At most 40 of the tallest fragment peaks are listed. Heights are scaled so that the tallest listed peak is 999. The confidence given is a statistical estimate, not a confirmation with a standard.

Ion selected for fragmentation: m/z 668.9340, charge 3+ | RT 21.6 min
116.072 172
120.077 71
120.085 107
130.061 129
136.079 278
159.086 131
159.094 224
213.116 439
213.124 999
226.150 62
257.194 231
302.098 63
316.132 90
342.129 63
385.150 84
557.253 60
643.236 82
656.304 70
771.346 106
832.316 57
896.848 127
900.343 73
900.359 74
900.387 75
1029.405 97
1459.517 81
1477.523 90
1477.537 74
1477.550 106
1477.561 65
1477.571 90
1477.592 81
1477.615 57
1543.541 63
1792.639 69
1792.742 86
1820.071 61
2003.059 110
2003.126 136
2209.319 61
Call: KPEDWDEEM[+15.9949]DGEWEPP
Probability correct: 99%
Other contenders: none found
Monoisotopic mass: 2003.7731 Da
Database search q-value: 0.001
Protein match: Calreticulin (CALR, P27797)
Protein's organism: Homo sapiens
Observed mass: 2003.780 Da
Fragment matches:
  116.072 y1
  213.124 y2
  656.304 b5
  771.346 b6
  900.387 b7
  1029.405 b8
  1477.537 b12
  832.316 b13(2+)
  1792.639 b14
  896.848 b14(2+)
  1459.517 b12-H2O
  302.098 DGE internal
  316.132 EW internal
  342.129 PED internal
  643.236 PEDWD internal
  159.094 imm W

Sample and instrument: In terms of species, the sample is from Homo sapiens. Conditions of this sample: run type: fraction series; strain: IHW09031; material: HLA-homozygous B lymphoblastoid cells; medium: RPMI with 15% fetal bovine serum and sodium pyruvate; extract: HLA-DQ-bound peptides (SPVL3 antibody affinity eluate); fraction: RP-HPLC fraction 23. The spectra come from peptides that were not subjected to protease digestion. Acquisition was done on TripleTOF 5600.